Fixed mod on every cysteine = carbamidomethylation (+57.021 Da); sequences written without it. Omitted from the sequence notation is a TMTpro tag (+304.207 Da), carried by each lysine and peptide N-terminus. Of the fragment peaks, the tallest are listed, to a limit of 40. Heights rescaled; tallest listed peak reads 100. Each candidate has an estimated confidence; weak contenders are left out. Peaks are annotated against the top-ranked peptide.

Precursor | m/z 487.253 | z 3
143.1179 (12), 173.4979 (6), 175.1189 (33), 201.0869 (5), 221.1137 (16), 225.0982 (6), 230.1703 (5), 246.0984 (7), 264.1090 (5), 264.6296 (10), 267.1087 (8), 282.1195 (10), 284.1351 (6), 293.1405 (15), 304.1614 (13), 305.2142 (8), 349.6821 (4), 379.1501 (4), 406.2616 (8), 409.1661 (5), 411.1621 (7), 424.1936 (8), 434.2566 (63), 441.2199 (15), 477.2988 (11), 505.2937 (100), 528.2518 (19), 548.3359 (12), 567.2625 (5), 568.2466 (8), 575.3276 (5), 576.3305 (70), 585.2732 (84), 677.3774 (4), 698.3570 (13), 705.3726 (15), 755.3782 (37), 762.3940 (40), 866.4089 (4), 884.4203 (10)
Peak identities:
| m/z | ion |
|---|---|
| 175.1189 | y1 |
| 304.1614 | y2 |
| 441.2199 | y3 |
| 221.1137 | y3^2+ |
| 528.2518 | y4 |
| 264.6296 | y4^2+ |
| 585.2732 | y5 |
| 293.1405 | y5^2+ |
| 698.3570 | y6 |
| 349.6821 | y6^2+ |
| 755.3782 | y7 |
| 884.4203 | y8 |
| 434.2566 | b1 |
| 505.2937 | b2 |
| 576.3305 | b3 |
| 705.3726 | b4 |
| 762.3940 | b5 |
| 424.1936 | y3-NH3 |
| 567.2625 | y5-H2O |
| 568.2466 | y5-NH3 |
| 284.1351 | y5-H2O^2+ |
| 866.4089 | y8-H2O |
| 406.2616 | a1 |
| 477.2988 | a2 |
| 548.3359 | a3 |
| 677.3774 | a4 |
| 201.0869 | internal AE |
| 225.0982 | internal SH |
| 264.1090 | internal GSH-H2O |
| 267.1087 | internal HE |
| 282.1195 | internal GSH |
| 411.1621 | internal GSHE |
| 305.2142 | intact tag |
Top candidate: EAAEGLGSHER (confident)
PTMs: only the fixed ones
Calculated monoisotopic mass: 1458.7388 Da
Matched intensity: 94%
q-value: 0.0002
Source protein: Calpain-2 catalytic subunit (Capn2, Q07009)
Protein positions: 13-23
Protein's organism: Rattus norvegicus
Stretches of unproven order: none

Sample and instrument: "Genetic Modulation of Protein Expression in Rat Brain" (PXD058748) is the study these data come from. Organism(s): Rattus norvegicus. Sample conditions: material: whole brain. The sample was digested using trypsin. Run on Orbitrap Fusion, fragmented with HCD.